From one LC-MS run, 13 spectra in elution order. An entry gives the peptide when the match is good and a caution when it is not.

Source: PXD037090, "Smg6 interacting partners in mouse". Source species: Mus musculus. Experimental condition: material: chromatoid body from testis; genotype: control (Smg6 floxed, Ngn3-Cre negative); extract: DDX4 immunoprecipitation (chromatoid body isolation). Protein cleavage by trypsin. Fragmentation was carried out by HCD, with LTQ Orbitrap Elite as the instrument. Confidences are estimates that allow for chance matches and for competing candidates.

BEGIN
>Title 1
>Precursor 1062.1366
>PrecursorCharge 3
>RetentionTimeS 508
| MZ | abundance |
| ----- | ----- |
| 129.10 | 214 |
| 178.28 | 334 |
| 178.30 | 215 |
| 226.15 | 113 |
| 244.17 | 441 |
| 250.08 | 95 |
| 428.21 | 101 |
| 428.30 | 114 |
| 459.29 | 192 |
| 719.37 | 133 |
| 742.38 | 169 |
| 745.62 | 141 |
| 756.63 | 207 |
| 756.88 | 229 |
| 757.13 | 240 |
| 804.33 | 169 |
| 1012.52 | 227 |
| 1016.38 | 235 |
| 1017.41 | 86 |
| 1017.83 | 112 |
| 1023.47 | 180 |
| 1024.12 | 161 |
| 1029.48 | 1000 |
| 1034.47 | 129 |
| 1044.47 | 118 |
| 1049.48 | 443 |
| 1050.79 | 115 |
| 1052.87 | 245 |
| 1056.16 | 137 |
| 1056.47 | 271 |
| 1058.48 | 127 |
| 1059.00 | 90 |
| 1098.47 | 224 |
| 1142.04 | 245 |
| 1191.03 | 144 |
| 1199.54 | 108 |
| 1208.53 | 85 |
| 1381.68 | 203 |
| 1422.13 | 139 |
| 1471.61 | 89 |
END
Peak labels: 244.17 -> y_2 +PK, 459.29 -> y_4 +SK, 1098.47 -> y_20++, 1191.03 -> y_22++ +GK, 804.33 -> b_8, 1029.48 -> b_20++, 129.10 -> y_1-H2O, 226.15 -> y_2-H2O, 1049.48 -> y_20-H3PO4++, 1142.04 -> y_22-H3PO4++, 1208.53 -> b_24-H3PO4++, 1422.13 -> b_28-H3PO4++, 1056.47 -> p-NH3+++, 428.21 -> int. PDSK
Match: SGSSQELDGKPSASPQERSESDSS[Phospho]PDSKPK
Confidence: doubtful
Runners-up: SGSSQELDGKPSASPQERSESDS[Phospho]SPDSKPK (doubtful); SGSSQELDGKPSAS[Phospho]PQERSESDSSPDSKPK (doubtful); SGSSQELDGKPSASPQERSES[Phospho]DSSPDSKPK (doubtful)
The peaks do not settle the modification site.

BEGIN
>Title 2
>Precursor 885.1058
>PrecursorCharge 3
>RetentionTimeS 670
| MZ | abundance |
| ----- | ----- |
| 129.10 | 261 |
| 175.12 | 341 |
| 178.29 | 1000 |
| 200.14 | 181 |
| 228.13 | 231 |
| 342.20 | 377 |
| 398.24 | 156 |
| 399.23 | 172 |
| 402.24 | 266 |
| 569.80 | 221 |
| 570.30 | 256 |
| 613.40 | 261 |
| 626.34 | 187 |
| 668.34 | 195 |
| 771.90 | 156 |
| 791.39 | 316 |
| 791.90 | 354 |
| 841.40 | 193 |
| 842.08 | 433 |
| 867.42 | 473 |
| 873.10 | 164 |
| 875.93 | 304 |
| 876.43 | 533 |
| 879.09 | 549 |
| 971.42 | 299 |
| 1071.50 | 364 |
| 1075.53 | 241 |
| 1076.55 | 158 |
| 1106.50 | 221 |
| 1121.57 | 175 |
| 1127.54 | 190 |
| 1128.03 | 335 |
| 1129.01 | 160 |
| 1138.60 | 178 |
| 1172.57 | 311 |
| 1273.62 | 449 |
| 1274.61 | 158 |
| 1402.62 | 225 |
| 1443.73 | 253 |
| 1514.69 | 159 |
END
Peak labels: 175.12 -> y_1 +R, 342.20 -> y_6++, 1138.60 -> y_10, 569.80 -> y_10++, 626.34 -> y_11++ +L, 791.39 -> y_15++, 1127.54 -> y_22++, 399.23 -> b_3 +ELR, 1071.50 -> b_10, 1514.69 -> b_15, 1121.57 -> y_10-NH3, 879.09 -> p-NH3+++, 570.30 -> y_10++ 13C, 791.90 -> y_15++ 13C
Match: ELRPTGSSQDGSGELPTQEPSARPR selected as M+1
Confidence: fairly confident
Protein: Spermatogenesis-associated protein 21 (Spata21, Q8BHW6)
Position in protein: 66-90

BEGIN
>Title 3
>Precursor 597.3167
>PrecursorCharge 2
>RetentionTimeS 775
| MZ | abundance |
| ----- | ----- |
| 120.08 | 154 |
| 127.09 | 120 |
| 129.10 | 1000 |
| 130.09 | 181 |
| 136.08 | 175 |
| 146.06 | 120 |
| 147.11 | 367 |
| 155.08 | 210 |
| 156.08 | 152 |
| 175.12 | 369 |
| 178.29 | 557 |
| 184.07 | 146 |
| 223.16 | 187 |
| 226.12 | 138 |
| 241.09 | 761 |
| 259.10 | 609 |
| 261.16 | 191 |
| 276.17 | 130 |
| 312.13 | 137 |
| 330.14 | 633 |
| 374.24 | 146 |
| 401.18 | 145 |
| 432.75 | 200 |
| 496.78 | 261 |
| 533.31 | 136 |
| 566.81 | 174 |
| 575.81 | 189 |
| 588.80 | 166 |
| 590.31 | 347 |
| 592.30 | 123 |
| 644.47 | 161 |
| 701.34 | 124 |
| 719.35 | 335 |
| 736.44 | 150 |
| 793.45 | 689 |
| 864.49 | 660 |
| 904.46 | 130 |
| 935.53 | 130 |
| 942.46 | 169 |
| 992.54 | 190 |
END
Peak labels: 147.11 -> y_1 +K, 261.16 -> y_2 +N, 374.24 -> y_3 +L, 736.44 -> y_6 +SFK, 793.45 -> y_7 +G, 864.49 -> y_8 +A, 432.75 -> y_8++, 935.53 -> y_9 +A, 992.54 -> y_10 +G, 496.78 -> y_10++, 259.10 -> b_3 +[Carbamyl]-GTG, 330.14 -> b_4 +A, 401.18 -> b_5 +A, 129.10 -> y_1-H2O, 130.09 -> y_1-NH3, 184.07 -> b_2-H2O, 241.09 -> b_3-H2O, 312.13 -> b_4-H2O, 588.80 -> p-NH3++, 276.17 -> int. FK, 120.08 -> F immonium
Match: [Carbamyl]-GTGAAGSFKLNK
Confidence: fairly confident
Protein: Histone H1.1 (H1-1, P43275)
Position in protein: 100-111

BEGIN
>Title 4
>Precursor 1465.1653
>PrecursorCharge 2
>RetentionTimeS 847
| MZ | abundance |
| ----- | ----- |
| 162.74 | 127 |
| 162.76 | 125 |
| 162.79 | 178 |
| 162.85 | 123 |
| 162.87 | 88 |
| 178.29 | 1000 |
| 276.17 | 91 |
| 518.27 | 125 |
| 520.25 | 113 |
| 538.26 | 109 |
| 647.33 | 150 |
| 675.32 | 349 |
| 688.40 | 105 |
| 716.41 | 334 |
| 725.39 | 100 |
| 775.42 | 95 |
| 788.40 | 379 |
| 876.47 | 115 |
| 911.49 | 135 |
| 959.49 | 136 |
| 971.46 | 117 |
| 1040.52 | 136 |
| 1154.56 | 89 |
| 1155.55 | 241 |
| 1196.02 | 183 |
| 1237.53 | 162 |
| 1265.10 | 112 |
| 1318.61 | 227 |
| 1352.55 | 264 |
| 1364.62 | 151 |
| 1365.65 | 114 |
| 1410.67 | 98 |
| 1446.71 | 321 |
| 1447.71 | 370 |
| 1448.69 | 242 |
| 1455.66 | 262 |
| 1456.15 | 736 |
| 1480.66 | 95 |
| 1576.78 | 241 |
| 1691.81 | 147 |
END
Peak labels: 276.17 -> y_2 +TR, 518.27 -> y_4 +NQ, 716.41 -> y_6 +VV, 959.49 -> y_8 +QD, 1448.69 -> y_12, 1576.78 -> y_13 +K, 1691.81 -> y_14 +D, 1196.02 -> y_20++, 1364.62 -> y_23++ +ISH, 538.26 -> b_5, 675.32 -> b_6 +H, 788.40 -> b_7 +I, 1237.53 -> b_11, 1352.55 -> b_12 +D, 1480.66 -> b_13 +K, 520.25 -> b_5-H2O, 647.33 -> a_6, 1455.66 -> p-H2O++, 1456.15 -> p-NH3++
Match: AEISHHISSC[Carbamidomethyl]DDKSC[Carbamidomethyl]IEQDVVNQTR selected as M+1
Confidence: fairly confident
Protein: Gametocyte-specific factor 1 (Gtsf1, Q9DAN6)
Position in protein: 62-86

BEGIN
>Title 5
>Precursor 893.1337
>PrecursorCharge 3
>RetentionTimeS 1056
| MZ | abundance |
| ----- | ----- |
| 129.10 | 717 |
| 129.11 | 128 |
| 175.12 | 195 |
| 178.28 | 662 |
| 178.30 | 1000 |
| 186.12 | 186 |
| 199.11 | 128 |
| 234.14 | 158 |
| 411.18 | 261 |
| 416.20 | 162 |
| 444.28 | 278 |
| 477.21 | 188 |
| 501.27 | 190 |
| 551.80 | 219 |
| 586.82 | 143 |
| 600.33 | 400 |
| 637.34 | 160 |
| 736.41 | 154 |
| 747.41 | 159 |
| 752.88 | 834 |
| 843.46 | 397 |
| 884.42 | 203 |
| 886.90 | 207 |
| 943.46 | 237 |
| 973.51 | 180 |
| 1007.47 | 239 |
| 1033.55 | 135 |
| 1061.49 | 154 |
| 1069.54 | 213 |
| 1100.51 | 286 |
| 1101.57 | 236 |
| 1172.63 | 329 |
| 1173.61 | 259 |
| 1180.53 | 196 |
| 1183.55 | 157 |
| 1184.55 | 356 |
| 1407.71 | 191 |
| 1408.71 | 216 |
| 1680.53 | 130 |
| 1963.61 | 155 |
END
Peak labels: 234.14 -> y_2 +SK, 444.28 -> y_4 +PL, 843.46 -> y_8, 1069.54 -> y_10 +PE, 1407.71 -> y_14, 752.88 -> y_15++ +P, 411.18 -> b_3 +LC[Carbamidomethyl]H, 637.34 -> b_5 +LL, 736.41 -> b_6 +V, 1101.57 -> b_9 +HVE, 1172.63 -> b_10 +A, 586.82 -> b_10++, 129.10 -> y_1-H2O, 1408.71 -> y_14 13C
Match: LC[Carbamidomethyl]HLLVHVEAPPGPSPEPSSQPLSK selected as M+1
Confidence: fairly confident
Protein: Cullin-9 (Cul9, Q80TT8)
Position in protein: 1427-1451

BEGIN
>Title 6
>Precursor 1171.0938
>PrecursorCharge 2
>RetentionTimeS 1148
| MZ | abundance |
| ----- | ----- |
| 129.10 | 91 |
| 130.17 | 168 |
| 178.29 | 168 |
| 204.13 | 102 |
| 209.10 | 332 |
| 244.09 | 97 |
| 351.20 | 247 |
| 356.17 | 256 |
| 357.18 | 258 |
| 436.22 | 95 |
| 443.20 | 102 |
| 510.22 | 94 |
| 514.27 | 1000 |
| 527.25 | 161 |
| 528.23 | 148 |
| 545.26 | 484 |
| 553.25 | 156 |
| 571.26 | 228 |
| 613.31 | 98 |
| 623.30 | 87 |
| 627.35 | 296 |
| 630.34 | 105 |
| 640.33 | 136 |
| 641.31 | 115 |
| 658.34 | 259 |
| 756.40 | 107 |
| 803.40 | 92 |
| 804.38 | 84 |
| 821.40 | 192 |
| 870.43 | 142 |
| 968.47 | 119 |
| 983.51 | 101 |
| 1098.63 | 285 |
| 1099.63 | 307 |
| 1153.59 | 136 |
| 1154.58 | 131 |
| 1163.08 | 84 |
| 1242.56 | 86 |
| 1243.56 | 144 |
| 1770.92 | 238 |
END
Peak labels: 436.22 -> y_4, 1098.63 -> y_10, 209.10 -> b_2 +AH, 356.17 -> b_3 +F, 443.20 -> b_4 +S, 571.26 -> b_5 +Q, 1242.56 -> b_11, 129.10 -> y_1-H2O, 553.25 -> b_5-H2O, 1099.63 -> y_10 13C, 1243.56 -> b_11 13C
Match: AHFSQPISNMEPPKQVLSMAK selected as M+1
Confidence: tentative
Runners-up: AHFSQPISN[Deamidated]MEPPKQVLSMAK (doubtful); AHFSQPISNMEPPKQ[Deamidated]VLSMAK (doubtful)
The 1 Da shift has two readings: isotope or deamidation.
Protein: Tudor domain-containing protein 5 (Tdrd5, Q5VCS6)
Position in protein: 233-253

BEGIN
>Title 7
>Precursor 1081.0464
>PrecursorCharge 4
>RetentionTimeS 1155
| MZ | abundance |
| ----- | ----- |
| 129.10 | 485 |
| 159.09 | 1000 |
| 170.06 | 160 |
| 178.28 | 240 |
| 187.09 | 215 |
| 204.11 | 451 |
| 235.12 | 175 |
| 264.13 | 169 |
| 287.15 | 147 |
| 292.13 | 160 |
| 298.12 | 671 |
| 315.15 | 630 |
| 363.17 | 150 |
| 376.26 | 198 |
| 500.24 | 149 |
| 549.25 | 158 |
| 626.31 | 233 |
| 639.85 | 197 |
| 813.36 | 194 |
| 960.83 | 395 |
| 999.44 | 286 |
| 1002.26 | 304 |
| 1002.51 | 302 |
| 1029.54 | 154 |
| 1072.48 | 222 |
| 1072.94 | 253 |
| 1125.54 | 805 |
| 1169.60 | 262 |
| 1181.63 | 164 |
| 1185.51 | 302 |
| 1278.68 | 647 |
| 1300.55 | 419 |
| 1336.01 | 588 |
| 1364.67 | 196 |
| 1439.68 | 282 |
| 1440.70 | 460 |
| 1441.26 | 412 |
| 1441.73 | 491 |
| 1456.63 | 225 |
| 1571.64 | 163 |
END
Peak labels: 376.26 -> y_3 +TKK, 1181.63 -> y_10, 1278.68 -> y_11 +P, 639.85 -> y_11++, 960.83 -> y_24+++, 315.15 -> b_2 +WQ, 1439.68 -> b_13, 129.10 -> y_1-H2O, 298.12 -> b_2-NH3, 287.15 -> a_2, 363.17 -> int. YQA, 500.24 -> int. PTATE, 626.31 -> int. PVKDAD, 159.09 -> W immonium
Match: WQPTATEPVKDADPHFHHFLLSQTEKPAVC[Carbamidomethyl]YQAITKK selected as M+2
Confidence: tentative
Runners-up: WQPTATEPVKDADPHFHHFLLSQ[Deamidated]TEKPAVC[Carbamidomethyl]YQAITKK selected as M+1 (doubtful)
The 1 Da shift has two readings: isotope or deamidation.

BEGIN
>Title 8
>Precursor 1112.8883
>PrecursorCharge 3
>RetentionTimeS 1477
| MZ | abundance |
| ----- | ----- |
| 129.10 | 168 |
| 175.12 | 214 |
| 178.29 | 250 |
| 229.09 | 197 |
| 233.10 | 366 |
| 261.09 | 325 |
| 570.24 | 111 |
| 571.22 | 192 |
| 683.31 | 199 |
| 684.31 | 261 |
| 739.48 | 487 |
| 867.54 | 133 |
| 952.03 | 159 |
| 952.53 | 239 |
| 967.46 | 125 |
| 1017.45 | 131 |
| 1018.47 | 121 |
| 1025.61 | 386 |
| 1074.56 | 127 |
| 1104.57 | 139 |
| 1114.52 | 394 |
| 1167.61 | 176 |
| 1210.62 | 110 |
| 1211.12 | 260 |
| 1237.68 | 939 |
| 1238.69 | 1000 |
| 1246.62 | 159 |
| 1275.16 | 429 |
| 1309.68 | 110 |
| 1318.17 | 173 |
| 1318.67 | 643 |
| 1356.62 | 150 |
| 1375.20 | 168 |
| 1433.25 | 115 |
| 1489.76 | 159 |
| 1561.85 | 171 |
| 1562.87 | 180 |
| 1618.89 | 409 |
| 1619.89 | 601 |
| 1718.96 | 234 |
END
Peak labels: 175.12 -> y_1 +R, 739.48 -> y_6, 867.54 -> y_7 +Q, 1025.61 -> y_9 +SA, 1237.68 -> y_11 +PD, 1562.87 -> y_14 +PN[Deamidated]L, 1619.89 -> y_15 +G, 1718.96 -> y_16 +V, 952.53 -> y_18++ +GK, 1074.56 -> y_20++ +ED, 1167.61 -> y_22++ +GE, 1211.12 -> y_23++ +S, 1246.62 -> y_24++ +A, 1275.16 -> y_25++ +G, 1318.67 -> y_26++ +S, 1375.20 -> y_27++ +L, 261.09 -> b_2 +EM, 1309.68 -> y_26-H2O++, 570.24 -> b_5-H2O, 571.22 -> b_5-NH3, 683.31 -> b_6-H2O, 684.31 -> b_6-NH3, 233.10 -> a_2, 229.09 -> int. NN, 1238.69 -> y_11 13C
Match: EMVNNLSGASGEEDGKVGPN[Deamidated]LPDSAQPLQLLR
Confidence: fairly confident
Protein: Protein chibby homolog 2 (Cby2, Q32MG2)
Position in protein: 326-357

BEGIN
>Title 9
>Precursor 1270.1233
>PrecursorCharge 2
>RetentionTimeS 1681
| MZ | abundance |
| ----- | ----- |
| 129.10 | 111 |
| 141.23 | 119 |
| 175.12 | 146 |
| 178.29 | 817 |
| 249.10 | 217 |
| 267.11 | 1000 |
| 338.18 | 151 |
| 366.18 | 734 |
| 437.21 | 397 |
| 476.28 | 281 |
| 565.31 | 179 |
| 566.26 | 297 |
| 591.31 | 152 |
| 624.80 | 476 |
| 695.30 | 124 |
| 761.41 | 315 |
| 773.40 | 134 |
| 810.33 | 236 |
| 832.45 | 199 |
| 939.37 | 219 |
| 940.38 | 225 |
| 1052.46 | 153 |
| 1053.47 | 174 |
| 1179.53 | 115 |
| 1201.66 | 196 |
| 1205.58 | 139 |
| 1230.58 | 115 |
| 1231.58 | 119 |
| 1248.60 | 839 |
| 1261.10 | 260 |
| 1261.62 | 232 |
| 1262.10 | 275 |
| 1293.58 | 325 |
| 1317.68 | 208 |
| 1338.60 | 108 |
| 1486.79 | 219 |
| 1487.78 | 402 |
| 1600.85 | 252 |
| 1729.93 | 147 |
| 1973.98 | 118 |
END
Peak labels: -
Match: unknown

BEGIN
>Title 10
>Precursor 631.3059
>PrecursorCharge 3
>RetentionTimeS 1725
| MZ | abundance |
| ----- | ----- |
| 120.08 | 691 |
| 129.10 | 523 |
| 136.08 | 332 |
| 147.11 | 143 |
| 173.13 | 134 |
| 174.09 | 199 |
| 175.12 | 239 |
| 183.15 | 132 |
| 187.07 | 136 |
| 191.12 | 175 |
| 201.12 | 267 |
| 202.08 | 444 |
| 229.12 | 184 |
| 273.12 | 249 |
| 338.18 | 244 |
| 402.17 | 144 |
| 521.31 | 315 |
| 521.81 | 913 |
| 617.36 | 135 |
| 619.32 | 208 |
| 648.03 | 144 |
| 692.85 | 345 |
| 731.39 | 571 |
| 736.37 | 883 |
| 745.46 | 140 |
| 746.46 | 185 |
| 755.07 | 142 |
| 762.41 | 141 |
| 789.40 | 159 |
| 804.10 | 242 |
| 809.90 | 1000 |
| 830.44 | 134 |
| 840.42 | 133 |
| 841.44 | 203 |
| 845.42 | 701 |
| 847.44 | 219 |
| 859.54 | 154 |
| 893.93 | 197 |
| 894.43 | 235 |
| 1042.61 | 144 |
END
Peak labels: 175.12 -> y_1 +R, 338.18 -> y_2 +Y, 619.32 -> y_10++, 692.85 -> y_11++ +F, 736.37 -> y_12++ +S, 809.90 -> y_13++ +F, 845.42 -> y_14++ +A, 202.08 -> b_2 +NS, 273.12 -> b_3 +A, 174.09 -> a_2, 120.08 -> F immonium, 136.08 -> Y immonium
Match: NSAFSFAAMLMRPEYR selected as M+1
Confidence: fairly confident
Protein: WD repeat-containing protein 19 (Wdr19, Q3UGF1)
Position in protein: 1208-1223

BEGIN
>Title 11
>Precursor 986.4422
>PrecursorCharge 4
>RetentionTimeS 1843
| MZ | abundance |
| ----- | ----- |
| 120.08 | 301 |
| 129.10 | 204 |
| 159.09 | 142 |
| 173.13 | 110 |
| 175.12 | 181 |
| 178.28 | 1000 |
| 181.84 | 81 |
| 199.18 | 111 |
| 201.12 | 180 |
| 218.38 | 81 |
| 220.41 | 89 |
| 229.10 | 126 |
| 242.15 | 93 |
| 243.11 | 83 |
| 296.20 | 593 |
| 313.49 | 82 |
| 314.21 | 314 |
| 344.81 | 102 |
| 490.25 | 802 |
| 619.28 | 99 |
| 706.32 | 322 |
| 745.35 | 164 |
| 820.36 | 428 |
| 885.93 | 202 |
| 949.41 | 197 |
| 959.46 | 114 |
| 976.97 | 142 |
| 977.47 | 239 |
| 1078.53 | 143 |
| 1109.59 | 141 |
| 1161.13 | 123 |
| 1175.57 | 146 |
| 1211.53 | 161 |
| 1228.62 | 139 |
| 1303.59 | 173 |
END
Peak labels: 175.12 -> y_1 +R, 490.25 -> y_4 +PMS, 619.28 -> y_5 +E, 706.32 -> y_6 +S, 820.36 -> y_7 +N, 949.41 -> y_8 +E, 201.12 -> b_2 +LS, 314.21 -> b_3 +I, 296.20 -> b_3-H2O, 173.13 -> a_2, 229.10 -> int. PM, 120.08 -> F immonium
Match: LSILPMLEQVANSGSC[Carbamidomethyl]HYQEGVNDSDFENSEPMSR selected as M+2
Confidence: tentative

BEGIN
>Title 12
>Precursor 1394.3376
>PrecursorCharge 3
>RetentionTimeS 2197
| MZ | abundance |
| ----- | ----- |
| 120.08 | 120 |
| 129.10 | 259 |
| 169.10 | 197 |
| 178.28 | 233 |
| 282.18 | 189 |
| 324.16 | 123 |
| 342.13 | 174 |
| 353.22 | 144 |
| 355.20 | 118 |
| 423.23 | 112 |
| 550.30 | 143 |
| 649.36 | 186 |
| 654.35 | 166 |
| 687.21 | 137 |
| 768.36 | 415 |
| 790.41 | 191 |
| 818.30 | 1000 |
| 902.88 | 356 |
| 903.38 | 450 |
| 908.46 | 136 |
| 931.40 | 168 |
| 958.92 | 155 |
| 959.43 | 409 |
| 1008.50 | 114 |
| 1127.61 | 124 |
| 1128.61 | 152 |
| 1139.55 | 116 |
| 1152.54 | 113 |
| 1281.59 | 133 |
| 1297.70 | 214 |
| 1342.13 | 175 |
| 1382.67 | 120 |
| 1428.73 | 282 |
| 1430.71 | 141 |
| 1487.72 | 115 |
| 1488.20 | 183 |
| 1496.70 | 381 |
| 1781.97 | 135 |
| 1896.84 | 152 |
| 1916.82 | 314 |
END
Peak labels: 550.30 -> y_5, 908.46 -> y_8 +NML, 1152.54 -> y_10 +ED, 1281.59 -> y_11 +E, 1916.82 -> y_16, 958.92 -> y_16++, 1342.13 -> y_24++, 790.41 -> b_7, 1008.50 -> b_9 +FA, 1139.55 -> b_10 +M, 1496.70 -> b_13 +EID, 129.10 -> y_1-H2O, 342.13 -> int. PDE, 355.20 -> int. PSLG, 120.08 -> F immonium, 959.43 -> y_16++ 13C
Match: VKGYDNLFAMEIDPSLGVAELPDEFFEEDNMLSMGKK selected as M+2
Confidence: fairly confident
Protein: ATPase GET3 (Get3, O54984)
Position in protein: 94-130

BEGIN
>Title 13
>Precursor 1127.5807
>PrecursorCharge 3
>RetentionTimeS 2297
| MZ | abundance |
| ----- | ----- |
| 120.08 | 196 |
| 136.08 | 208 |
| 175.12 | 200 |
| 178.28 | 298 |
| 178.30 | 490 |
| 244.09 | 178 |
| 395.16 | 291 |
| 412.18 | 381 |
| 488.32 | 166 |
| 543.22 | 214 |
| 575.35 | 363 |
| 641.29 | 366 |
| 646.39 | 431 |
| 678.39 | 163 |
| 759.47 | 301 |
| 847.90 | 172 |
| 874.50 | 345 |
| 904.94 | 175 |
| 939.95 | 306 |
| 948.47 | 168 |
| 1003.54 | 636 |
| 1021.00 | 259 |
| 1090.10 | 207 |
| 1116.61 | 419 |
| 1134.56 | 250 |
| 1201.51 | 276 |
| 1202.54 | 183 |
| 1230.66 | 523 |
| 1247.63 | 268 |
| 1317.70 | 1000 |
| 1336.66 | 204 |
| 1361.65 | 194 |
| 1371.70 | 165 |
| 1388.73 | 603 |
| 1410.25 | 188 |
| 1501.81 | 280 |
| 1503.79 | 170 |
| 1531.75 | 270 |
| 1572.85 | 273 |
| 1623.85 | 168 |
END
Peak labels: 175.12 -> y_1 +R, 488.32 -> y_4 +TLV, 575.35 -> y_5 +S, 646.39 -> y_6 +A, 759.47 -> y_7 +I, 874.50 -> y_8 +D, 1003.54 -> y_9 +E, 1116.61 -> y_10 +L, 1230.66 -> y_11 +N, 1317.70 -> y_12 +S, 1388.73 -> y_13 +A, 1501.81 -> y_14 +L, 1572.85 -> y_15 +A, 1090.10 -> y_20++, 1410.25 -> y_26++, 244.09 -> b_3 +GAD, 1201.51 -> b_12, 847.90 -> b_16++, 939.95 -> b_18++ +LA, 1371.70 -> y_13-NH3, 543.22 -> b_6-H2O, 641.29 -> int. PDEKGN
Match: GADMSVPDEKGNPPLWLALASNLEDIASTLVR selected as M+1
Confidence: fairly confident